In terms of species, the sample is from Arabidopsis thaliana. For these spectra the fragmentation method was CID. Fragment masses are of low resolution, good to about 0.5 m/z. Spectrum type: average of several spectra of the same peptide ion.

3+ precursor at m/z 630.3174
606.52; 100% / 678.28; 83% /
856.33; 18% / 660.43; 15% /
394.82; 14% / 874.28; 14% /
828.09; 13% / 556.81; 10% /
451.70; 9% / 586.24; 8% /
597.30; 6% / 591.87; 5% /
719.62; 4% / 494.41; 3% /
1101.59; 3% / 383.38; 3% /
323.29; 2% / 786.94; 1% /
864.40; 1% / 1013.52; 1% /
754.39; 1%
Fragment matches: 678.28: y6; 874.28: y8 +PV; 1101.59: y10 +NL; 451.70: b6^2; 556.81: b8^2 +LP; 606.52: b9^2 +V; 719.62: b11^2 +PE; 828.09: b13^2 +GC[+57.0215]; 856.33: y8-H2O; 591.87: y11-H2O^2; 597.30: b9-H2O^2; 394.82: y3 or b5^2
Candidates, best first: {"[+304.2054]-GAQQVNLPVPEGC[+57.0215]TD": "fairly confident, 90%"}
Modifications: an iTRAQ 8-plex tag on the N-terminus and carbamidomethylation on C13 | Theoretical neutral mass: 1887.9303 Da | Taxon: Arabidopsis thaliana | Order not shown by the fragments: G1-V5, P10-E11, G12-C13, T14-D15